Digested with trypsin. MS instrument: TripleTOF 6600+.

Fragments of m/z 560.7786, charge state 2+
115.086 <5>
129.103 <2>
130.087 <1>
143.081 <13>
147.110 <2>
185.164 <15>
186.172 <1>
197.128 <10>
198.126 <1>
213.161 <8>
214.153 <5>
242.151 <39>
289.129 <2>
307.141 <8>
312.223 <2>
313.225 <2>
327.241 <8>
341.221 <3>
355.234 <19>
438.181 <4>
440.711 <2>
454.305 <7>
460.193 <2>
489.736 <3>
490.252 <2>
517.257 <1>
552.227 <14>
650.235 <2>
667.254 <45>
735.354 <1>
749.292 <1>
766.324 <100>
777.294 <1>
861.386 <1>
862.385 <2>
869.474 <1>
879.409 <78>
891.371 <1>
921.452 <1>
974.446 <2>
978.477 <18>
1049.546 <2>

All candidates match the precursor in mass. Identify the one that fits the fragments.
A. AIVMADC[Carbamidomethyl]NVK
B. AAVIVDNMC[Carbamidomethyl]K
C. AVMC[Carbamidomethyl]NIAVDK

AAVIVDNMC[Carbamidomethyl]K, choice B. For the b and y ions, the match counts are 2 for A, 14 for B and 2 for C.

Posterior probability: 99%
Explained peaks: 115.086 is a2; 129.103 is y1-H2O; 130.087 is y1-NH3; 143.081 is b2; 147.110 is y1; 185.164 is int. VI-CO; 213.161 is int. VI; 214.153 is a3; 242.151 is b3; 307.141 is y2; 327.241 is a4; 355.234 is b4; 438.181 is y3; 454.305 is b5; 489.736 is y8²⁺; 552.227 is y4; 650.235 is y5-NH3; 667.254 is y5; 749.292 is y6-NH3; 766.324 is y6; 861.386 is y7-H2O; 862.385 is y7-NH3; 879.409 is y7; 974.446 is b9; 978.477 is y8